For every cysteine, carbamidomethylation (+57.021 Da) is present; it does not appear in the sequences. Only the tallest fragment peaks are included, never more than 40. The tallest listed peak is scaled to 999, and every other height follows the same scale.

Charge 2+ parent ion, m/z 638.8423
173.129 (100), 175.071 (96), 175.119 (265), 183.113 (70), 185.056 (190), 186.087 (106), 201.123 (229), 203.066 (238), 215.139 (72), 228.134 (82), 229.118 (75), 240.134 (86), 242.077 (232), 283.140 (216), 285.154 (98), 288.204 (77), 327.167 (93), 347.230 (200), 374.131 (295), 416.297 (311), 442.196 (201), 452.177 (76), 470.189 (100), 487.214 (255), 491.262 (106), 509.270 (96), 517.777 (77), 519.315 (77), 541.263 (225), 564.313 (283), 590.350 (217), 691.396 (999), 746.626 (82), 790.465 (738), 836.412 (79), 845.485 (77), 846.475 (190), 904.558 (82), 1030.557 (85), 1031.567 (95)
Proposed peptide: DSGNLVTATATVK (prob. 99%)
Mods: none | Formula: C53H93N15O21 | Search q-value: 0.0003 | Precursor neutral mass: 1275.670 Da
Peak assignments:
ion	m/z
y3	347.230
y5	519.315
y6	590.350
y7	691.396
y8	790.465
b2	203.066
b4	374.131
b5	487.214
b2-H2O	185.056
b3-H2O	242.077
b5-NH3	470.189
a2	175.071
int(VT-CO)	173.129
int(VT-H2O)	183.113
int(VT)	201.123
int(NL)	228.134
int(GNL)	285.154

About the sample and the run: Digestion was done with trypsin. The peptides were measured on Orbitrap Fusion.